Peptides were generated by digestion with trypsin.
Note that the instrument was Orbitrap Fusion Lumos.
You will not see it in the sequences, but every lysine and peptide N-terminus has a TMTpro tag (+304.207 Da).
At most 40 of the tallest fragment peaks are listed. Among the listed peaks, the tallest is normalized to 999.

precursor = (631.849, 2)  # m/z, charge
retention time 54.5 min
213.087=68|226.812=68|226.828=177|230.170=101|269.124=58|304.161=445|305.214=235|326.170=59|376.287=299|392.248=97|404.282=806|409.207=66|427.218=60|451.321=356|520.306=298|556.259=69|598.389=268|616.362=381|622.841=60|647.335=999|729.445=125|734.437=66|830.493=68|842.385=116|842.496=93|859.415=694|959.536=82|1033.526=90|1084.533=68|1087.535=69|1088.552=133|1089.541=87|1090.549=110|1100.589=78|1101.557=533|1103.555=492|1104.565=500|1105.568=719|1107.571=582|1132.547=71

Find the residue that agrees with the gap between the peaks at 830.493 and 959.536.
A residue mass of 129.043, that of glutamate (E), matches the observed gap of 129.043.

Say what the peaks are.
213.087 int. PD; 304.161 y2; 305.214 tag ion; 326.170 int. PDL; 376.287 a1; 404.282 b1; 427.218 int. PDLT; 556.259 int. PDLTE; 616.362 b3; 622.841 parent-H2O^2; 647.335 y5; 729.445 b4; 830.493 b5; 842.385 y7-NH3; 859.415 y7; 959.536 b6

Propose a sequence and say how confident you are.
VPDLTEER (prob. 0.98)

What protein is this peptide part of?
Ribosome-recycling factor (frr, P61302), residues 103 to 110.

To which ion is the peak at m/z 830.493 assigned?
The peak at m/z 830.493 comes from b5, that is, the first 5 residues (VPDLT), charge 1+.

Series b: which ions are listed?
b1, b3, b4, b5 and b6.